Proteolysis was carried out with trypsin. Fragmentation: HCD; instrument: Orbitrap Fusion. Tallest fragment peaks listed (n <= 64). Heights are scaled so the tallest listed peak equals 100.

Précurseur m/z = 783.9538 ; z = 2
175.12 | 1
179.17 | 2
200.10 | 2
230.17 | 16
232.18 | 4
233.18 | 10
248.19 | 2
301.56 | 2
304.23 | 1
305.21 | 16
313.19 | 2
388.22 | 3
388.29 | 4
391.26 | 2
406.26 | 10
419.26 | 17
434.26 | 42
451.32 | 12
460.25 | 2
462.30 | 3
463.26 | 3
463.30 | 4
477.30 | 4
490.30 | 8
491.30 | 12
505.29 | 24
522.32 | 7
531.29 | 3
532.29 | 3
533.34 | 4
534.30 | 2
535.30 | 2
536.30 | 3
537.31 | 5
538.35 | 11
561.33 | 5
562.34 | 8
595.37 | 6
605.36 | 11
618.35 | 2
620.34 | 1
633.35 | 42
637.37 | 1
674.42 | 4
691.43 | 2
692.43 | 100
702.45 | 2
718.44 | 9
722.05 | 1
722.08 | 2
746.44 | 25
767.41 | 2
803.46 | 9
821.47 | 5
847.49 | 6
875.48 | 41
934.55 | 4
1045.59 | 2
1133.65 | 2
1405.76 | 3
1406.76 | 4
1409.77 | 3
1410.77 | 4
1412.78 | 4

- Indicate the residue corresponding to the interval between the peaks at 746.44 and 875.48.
  The match is glutamate (E): gap 129.04, residue mass 129.04.

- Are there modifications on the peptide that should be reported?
  Yes. Modification list: a TMTpro tag on the N-terminus and a TMTpro tag on K9.

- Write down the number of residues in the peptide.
  Peptide length = 9 residues.

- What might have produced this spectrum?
  [TMTpro]-EAQLEPGSK[TMTpro] (secure, 99%)

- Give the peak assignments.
  int. AQ = 200.10 | cleaved tag = 305.21 | int. AQL = 313.19 | a1 = 406.26 | b1 = 434.26 | y1 = 451.32 | a2 = 477.30 | b2 = 505.29 | y2 = 538.35 | y3 = 595.37 | a3 = 605.36 | b3 = 633.35 | y4-H2O = 674.42 | y4 = 692.43 | a4 = 718.44 | b4 = 746.44 | y5-H2O = 803.46 | y5 = 821.47 | a5 = 847.49 | b5 = 875.48 | y6 = 934.55 | y7-NH3 = 1045.59 | y8 = 1133.65

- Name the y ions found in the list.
  y1, y2, y3, y4, y5, y6 and y8.

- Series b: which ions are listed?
  b1, b2, b3, b4 and b5.

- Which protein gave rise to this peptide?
  THUMP domain containing 1 (AABR07005588.1, A0ABK0LET2), residues 285 to 293; number of other genes with the same peptide: 1.

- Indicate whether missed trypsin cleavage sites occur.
  No missed sites.